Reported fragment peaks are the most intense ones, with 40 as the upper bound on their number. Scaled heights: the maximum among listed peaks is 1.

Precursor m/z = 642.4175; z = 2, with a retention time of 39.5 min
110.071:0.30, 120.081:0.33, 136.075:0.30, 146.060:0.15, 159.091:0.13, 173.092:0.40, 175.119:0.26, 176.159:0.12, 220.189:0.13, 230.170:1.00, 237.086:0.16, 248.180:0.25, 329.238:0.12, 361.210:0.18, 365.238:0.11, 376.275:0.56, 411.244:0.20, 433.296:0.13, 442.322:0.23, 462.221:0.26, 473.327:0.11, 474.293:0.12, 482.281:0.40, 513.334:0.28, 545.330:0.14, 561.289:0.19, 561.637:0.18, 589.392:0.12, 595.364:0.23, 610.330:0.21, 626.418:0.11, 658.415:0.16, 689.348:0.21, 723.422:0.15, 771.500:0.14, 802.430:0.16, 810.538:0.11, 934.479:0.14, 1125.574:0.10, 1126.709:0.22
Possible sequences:
1. (+229.16)-MIALLHK(+229.16) [confident]
Mods: a TMT 6/10/11-plex tag on the N-terminus and a TMT 6/10/11-plex tag on K7; Theoretical neutral mass: 1282.8201 Da; Intensity explained: 35%; Backbone bonds with an ion: 6 of 6
Peak labels:
110.071:0.30 <imm H>, 120.081:0.33 <none>, 136.075:0.30 <none>, 146.060:0.15 <none>, 159.091:0.13 <none>, 173.092:0.40 <none>, 175.119:0.26 <none>, 176.159:0.12 <none>, 220.189:0.13 <none>, 230.170:1.00 <intact tag>, 237.086:0.16 <none>, 248.180:0.25 <none>, 329.238:0.12 <none>, 361.210:0.18 <b1>, 365.238:0.11 <none>, 376.275:0.56 <y1>, 411.244:0.20 <none>, 433.296:0.13 <none>, 442.322:0.23 <none>, 462.221:0.26 <none>, 473.327:0.11 <none>, 474.293:0.12 <b2>, 482.281:0.40 <none>, 513.334:0.28 <y2>, 545.330:0.14 <b3>, 561.289:0.19 <none>, 561.637:0.18 <none>, 589.392:0.12 <none>, 595.364:0.23 <none>, 610.330:0.21 <none>, 626.418:0.11 <y3>, 658.415:0.16 <b4>, 689.348:0.21 <none>, 723.422:0.15 <none>, 771.500:0.14 <b5>, 802.430:0.16 <none>, 810.538:0.11 <y5>, 934.479:0.14 <none>, 1125.574:0.10 <none>, 1126.709:0.22 <none>

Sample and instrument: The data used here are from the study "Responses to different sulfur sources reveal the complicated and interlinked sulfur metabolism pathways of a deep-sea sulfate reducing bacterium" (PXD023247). Sampled organism(s): Oceanidesulfovibrio marinus. Sample conditions: run type: fraction series; strain: CS1; material: cells. The protease here was trypsin. Acquired on Q Exactive Plus with HCD.